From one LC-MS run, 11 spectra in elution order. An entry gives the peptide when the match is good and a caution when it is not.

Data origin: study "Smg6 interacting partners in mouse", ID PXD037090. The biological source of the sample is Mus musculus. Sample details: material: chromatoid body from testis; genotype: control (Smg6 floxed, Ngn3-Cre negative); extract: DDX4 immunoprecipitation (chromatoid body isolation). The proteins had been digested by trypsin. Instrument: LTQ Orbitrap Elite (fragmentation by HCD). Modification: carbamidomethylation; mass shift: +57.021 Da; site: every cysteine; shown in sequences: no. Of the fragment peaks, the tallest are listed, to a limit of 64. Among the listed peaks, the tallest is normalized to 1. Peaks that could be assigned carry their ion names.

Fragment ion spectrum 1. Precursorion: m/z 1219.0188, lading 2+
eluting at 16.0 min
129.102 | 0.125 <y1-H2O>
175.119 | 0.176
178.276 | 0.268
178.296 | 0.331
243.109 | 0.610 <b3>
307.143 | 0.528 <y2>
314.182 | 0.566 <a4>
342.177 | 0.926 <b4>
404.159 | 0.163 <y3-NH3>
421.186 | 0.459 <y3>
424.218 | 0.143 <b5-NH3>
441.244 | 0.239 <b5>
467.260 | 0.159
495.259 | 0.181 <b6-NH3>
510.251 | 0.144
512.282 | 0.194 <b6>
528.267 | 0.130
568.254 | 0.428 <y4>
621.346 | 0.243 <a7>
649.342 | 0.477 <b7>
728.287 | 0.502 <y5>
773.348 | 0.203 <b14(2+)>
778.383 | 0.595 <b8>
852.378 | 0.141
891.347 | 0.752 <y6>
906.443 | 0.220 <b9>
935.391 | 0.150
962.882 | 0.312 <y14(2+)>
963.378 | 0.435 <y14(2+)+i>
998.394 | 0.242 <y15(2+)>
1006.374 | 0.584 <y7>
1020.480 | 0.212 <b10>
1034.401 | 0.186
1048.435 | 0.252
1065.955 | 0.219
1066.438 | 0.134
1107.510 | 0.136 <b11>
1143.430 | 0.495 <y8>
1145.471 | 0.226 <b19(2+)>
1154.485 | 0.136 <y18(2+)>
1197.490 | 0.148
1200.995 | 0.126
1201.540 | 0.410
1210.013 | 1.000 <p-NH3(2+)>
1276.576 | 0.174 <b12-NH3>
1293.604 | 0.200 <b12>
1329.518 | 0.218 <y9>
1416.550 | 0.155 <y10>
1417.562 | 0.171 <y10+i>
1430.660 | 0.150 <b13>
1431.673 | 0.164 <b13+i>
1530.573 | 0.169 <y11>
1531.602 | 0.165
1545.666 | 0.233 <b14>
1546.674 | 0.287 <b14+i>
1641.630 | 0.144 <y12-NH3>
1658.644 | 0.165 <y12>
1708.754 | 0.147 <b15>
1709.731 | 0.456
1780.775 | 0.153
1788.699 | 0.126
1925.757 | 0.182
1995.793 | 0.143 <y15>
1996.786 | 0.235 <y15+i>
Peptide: GANVVAHEQNSWHDYCFNCK selected as M+1, very strong
Elemental formula: C104H146N32O33S2
Backbone bonds with an ion: 18 of 19
Precursor neutral mass: 2436.023 Da (M+1 peak)

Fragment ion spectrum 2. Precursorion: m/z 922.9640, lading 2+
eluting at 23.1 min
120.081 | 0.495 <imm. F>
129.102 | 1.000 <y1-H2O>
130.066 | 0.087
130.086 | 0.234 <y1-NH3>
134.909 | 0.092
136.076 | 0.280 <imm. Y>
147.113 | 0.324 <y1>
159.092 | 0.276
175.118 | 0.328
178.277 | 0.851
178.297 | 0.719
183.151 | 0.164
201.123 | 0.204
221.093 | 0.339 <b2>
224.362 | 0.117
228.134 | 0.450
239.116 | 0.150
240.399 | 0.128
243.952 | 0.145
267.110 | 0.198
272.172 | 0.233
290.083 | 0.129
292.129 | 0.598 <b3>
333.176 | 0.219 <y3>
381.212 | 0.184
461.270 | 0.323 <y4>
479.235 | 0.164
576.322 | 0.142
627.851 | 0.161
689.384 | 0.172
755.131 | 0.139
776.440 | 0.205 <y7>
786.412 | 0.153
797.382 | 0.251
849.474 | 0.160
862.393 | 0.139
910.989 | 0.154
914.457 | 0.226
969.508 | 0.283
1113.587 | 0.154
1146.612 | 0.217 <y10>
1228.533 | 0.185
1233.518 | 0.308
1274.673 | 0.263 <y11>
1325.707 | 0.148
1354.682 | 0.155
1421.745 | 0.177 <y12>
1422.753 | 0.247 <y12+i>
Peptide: YGAMFQEQLMALKGEK selected as M+1, very strong
Elemental formula: C82H130N20O24S2
Backbone bonds with an ion: 9 of 15
Precursor neutral mass: 1843.913 Da (M+1 peak)

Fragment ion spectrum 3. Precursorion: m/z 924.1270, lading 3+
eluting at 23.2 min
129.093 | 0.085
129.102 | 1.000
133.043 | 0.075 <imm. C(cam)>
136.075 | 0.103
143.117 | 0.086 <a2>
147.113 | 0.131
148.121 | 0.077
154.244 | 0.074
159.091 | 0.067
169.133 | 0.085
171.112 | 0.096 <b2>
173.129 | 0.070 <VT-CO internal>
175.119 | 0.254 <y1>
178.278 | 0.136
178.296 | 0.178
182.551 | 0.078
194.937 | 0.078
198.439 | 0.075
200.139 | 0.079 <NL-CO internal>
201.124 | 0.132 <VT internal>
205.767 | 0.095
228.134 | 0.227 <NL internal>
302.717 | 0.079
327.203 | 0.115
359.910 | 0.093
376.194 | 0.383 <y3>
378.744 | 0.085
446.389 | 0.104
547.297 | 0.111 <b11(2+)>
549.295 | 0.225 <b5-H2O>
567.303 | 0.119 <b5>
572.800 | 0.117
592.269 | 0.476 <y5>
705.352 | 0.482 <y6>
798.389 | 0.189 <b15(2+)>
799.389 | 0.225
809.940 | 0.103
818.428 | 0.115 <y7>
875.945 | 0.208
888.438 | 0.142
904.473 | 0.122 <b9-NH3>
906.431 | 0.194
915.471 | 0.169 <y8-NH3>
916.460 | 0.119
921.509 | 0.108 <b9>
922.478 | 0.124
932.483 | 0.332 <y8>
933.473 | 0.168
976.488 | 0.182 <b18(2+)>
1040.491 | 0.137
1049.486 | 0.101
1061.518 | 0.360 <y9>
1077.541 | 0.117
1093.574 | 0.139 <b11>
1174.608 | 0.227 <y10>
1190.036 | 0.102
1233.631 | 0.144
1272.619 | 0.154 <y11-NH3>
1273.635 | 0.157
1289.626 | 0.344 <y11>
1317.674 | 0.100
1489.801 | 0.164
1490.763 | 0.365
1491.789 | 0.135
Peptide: VAMKHPSAVTACNLDLENLITDSNR selected as M+1, very strong
Elemental formula: C115H193N35O40S2
Backbone bonds with an ion: 13 of 24
Precursor neutral mass: 2769.359 Da (M+1 peak)

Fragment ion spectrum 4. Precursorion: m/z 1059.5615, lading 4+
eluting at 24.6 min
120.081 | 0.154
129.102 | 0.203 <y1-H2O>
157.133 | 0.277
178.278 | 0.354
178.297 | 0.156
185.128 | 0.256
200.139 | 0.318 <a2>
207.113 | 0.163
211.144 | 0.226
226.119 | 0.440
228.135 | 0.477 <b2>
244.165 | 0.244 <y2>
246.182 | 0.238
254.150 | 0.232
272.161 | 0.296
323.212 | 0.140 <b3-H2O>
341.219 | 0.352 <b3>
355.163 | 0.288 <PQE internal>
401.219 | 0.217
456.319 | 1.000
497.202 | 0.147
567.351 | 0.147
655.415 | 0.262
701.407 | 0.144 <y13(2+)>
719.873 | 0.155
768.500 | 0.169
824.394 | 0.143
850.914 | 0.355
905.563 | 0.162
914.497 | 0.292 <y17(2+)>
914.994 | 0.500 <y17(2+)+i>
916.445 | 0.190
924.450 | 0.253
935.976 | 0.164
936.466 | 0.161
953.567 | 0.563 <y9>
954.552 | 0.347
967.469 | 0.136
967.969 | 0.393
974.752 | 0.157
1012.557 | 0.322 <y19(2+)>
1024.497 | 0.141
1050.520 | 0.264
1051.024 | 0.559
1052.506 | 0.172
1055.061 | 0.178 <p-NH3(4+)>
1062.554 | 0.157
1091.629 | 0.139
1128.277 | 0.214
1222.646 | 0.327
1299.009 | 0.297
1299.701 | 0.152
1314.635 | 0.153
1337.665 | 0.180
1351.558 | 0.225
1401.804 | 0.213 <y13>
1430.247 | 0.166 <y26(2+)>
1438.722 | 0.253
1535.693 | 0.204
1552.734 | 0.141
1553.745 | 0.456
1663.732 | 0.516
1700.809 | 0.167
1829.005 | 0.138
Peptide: QVLPQESAPTPQVPHTIQQMPVPEEAPTLHPLTPLTSPK selected as M+1, weak
Precursor neutral mass: 4234.217 Da (M+1 peak)

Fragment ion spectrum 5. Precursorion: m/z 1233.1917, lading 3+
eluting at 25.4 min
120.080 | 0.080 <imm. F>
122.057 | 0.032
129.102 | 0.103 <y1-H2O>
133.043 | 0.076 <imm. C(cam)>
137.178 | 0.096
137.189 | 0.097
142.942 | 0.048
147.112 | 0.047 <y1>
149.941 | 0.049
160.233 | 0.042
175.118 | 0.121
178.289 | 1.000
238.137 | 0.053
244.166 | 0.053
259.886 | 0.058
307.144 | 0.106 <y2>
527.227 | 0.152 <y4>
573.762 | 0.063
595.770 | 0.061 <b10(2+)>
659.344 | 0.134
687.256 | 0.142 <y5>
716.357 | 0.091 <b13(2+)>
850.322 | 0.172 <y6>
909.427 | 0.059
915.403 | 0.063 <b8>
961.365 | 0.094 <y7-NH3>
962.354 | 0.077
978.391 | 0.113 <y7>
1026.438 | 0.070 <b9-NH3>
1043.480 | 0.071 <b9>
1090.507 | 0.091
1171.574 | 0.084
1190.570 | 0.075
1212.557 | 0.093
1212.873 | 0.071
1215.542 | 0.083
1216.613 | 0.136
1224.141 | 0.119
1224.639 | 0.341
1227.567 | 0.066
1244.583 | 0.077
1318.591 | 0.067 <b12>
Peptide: QAFHVTCAQFAGLLCEEEGNGADNVQYCGYCK selected as M+1, moderate; alternatively QAFHVTCAQFAGLLCEEEGN[+0.9840]GADNVQYCGYCK, very weak
The 1 Da shift has two readings: isotope or deamidation.
Precursor neutral mass: 3696.553 Da (M+1 peak)

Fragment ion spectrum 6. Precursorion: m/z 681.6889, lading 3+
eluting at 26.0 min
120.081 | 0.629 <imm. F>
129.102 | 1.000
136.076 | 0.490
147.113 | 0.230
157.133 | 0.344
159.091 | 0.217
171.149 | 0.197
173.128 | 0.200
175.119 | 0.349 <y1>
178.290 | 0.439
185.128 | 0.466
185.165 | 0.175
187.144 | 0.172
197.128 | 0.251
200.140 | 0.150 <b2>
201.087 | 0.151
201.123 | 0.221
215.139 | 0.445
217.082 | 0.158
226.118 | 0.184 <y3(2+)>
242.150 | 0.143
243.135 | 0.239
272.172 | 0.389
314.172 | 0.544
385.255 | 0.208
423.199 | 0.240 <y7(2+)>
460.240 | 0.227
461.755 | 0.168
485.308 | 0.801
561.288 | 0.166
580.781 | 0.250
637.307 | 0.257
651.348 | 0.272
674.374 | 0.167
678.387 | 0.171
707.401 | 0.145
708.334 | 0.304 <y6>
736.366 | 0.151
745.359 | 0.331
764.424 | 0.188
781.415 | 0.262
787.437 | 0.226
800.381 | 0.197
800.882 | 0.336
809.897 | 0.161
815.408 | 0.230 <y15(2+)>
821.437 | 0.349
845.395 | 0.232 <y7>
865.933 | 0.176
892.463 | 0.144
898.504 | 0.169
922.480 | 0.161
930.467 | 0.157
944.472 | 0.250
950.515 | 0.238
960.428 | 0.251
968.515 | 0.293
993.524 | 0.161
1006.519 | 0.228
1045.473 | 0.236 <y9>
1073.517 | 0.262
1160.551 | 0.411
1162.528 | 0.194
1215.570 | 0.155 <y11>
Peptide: KANVMALVAVAEHAGEFER selected as M+1, very strong
Elemental formula: C89H144N26O27S
Backbone bonds with an ion: 8 of 18
Precursor neutral mass: 2042.045 Da (M+1 peak)

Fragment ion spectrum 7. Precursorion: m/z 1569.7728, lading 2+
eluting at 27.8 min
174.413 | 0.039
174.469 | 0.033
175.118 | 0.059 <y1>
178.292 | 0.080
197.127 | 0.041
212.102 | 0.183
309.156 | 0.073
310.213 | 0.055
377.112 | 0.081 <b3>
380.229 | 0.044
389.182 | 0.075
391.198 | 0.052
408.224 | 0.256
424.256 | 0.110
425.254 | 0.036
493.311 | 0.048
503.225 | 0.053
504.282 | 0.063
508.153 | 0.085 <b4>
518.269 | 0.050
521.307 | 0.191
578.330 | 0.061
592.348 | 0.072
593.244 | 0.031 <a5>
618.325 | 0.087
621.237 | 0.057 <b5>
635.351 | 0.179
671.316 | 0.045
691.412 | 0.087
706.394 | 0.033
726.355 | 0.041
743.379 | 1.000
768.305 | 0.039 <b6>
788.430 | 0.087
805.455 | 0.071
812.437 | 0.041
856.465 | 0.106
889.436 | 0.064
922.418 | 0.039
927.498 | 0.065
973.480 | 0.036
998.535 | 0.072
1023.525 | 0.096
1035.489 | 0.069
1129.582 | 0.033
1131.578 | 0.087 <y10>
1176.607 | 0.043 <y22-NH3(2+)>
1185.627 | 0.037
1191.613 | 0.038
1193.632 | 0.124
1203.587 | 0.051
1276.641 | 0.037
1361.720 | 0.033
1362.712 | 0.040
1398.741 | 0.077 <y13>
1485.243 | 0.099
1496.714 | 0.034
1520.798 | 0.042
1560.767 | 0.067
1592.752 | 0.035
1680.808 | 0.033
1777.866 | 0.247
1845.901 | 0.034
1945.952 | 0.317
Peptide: CSEMLFKPSLVGCTQPGLPELTATCLAR selected as M+2, strong
Elemental formula: C134H222N36O42S4
Backbone bonds with an ion: 7 of 27
Precursor neutral mass: 3137.531 Da (M+2 peak)

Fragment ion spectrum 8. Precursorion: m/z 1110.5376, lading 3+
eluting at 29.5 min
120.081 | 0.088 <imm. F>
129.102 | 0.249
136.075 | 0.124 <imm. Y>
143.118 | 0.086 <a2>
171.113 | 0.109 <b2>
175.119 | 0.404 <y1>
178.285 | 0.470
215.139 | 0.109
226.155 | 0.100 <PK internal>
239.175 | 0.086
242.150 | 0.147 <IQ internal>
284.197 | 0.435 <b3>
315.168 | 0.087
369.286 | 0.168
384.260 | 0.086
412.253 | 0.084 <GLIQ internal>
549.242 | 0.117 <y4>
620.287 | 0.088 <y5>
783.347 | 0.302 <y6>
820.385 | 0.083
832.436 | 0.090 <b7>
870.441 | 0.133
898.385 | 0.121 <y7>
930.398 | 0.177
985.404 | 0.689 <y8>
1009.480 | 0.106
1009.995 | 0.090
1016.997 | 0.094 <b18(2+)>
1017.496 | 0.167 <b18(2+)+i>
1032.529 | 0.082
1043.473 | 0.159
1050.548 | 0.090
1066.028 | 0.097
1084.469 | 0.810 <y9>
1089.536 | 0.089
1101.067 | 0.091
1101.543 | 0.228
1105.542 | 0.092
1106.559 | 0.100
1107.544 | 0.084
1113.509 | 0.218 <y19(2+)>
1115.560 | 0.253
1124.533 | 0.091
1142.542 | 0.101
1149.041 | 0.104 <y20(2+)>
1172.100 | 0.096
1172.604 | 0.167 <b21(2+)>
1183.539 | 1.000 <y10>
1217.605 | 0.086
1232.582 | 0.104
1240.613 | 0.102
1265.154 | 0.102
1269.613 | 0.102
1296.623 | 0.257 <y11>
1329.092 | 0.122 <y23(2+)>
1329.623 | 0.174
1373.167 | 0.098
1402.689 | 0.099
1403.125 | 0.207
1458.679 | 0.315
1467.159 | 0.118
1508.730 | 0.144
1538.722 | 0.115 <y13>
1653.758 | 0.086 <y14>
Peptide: IGLIQFCLSAPKTDMDNQIVVSDYAQMDR selected as M+1, very strong
Elemental formula: C143H230N38O47S3
Backbone bonds with an ion: 17 of 28
Precursor neutral mass: 3328.591 Da (M+1 peak)

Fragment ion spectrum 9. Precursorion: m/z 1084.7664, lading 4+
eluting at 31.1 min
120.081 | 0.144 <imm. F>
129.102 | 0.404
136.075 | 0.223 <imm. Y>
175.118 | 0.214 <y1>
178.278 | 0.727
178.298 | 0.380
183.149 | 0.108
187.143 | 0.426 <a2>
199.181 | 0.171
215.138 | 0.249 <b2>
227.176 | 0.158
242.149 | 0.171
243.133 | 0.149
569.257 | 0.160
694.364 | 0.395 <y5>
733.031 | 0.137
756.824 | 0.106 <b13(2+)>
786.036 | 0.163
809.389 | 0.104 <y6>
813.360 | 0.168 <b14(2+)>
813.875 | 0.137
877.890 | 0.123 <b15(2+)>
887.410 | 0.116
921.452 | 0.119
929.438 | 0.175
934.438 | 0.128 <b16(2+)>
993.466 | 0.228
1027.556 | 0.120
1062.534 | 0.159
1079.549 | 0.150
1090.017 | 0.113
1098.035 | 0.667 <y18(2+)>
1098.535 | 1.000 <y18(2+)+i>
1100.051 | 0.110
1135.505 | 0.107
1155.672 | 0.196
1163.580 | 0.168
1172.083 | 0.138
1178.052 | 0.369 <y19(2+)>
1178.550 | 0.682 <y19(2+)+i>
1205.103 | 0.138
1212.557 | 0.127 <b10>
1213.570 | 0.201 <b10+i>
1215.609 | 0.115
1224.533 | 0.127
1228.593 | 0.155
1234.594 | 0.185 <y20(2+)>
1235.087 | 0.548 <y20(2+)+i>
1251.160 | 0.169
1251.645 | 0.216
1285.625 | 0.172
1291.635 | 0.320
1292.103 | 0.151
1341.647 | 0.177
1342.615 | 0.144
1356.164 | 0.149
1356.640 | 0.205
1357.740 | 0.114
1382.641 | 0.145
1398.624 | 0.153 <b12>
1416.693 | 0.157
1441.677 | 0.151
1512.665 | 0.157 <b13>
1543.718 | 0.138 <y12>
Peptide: TIEEFYKGEDGENLEILCPLQNQACVAKFEDGIWYR selected as M+1, weak; alternatively TIEEFYKGEDGENLEILCPLQN[+0.9840]QACVAKFEDGIWYR, very weak; alternatively TIEEFYKGEDGENLEILCPLQNQ[+0.9840]ACVAKFEDGIWYR, very weak
The 1 Da shift has two readings: isotope or deamidation.
Precursor neutral mass: 4335.036 Da (M+1 peak)

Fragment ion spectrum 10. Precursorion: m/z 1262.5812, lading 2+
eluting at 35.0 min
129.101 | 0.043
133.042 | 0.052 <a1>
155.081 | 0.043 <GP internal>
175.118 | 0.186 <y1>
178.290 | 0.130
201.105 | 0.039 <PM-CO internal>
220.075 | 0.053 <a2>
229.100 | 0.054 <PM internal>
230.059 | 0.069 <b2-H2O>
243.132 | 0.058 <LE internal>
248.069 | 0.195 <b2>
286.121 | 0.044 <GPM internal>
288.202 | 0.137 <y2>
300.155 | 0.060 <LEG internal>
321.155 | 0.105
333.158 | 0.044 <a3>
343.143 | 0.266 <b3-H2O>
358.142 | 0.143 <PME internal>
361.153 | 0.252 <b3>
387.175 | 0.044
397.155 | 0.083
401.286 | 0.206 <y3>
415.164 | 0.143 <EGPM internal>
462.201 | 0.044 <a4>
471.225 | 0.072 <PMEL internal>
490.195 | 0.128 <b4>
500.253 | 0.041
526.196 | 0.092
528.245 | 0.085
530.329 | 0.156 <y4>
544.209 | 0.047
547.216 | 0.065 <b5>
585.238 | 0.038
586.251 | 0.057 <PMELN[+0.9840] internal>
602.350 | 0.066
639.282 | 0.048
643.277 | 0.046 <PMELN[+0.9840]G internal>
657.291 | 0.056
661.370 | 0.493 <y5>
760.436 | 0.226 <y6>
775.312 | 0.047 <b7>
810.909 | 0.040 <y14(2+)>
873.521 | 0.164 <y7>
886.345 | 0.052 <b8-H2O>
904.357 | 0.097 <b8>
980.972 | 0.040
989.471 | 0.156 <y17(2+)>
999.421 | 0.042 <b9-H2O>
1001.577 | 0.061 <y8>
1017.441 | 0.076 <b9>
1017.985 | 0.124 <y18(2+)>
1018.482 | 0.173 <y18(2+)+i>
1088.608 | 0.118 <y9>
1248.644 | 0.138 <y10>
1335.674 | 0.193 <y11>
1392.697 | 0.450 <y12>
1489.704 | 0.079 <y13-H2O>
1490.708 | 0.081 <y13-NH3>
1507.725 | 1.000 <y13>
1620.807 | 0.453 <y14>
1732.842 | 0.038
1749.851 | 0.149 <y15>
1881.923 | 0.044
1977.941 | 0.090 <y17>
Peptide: CSLEGPMELN[+0.9840]GSCSQLVMELLR, very strong
Elemental formula: C103H174N28O37S4
Backbone bonds with an ion: 19 of 21
Precursor neutral mass: 2523.148 Da

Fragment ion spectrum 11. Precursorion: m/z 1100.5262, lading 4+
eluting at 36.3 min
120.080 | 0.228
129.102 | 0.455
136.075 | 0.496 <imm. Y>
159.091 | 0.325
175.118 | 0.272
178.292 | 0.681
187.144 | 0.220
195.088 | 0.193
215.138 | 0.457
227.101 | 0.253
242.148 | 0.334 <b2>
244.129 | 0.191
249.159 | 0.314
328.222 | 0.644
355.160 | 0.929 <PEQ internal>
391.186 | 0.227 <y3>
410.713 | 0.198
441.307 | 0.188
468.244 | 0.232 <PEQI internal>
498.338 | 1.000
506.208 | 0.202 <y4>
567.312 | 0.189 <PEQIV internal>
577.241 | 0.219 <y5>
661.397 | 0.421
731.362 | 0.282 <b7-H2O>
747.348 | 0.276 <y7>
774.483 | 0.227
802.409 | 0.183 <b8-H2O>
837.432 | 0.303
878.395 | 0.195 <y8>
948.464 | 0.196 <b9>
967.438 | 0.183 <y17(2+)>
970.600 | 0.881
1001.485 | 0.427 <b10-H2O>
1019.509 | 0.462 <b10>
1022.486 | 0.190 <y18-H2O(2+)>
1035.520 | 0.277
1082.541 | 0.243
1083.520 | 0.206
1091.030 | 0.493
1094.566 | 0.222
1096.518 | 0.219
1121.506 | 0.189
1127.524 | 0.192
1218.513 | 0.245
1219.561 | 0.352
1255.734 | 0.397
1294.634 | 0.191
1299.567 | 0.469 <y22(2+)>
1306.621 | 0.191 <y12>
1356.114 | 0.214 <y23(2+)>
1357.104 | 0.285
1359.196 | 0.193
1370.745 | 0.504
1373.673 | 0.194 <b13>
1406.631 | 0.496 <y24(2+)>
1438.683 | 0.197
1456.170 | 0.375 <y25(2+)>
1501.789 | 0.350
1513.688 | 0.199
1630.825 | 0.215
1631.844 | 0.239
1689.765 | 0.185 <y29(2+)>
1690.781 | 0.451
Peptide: QLYASSVAQAPEQIVTLYEDEQYPVHMSLVEMGLADKDE selected as M+2, strong
Elemental formula: C193H298N46O67S2
Backbone bonds with an ion: 15 of 38
Precursor neutral mass: 4398.076 Da (M+2 peak)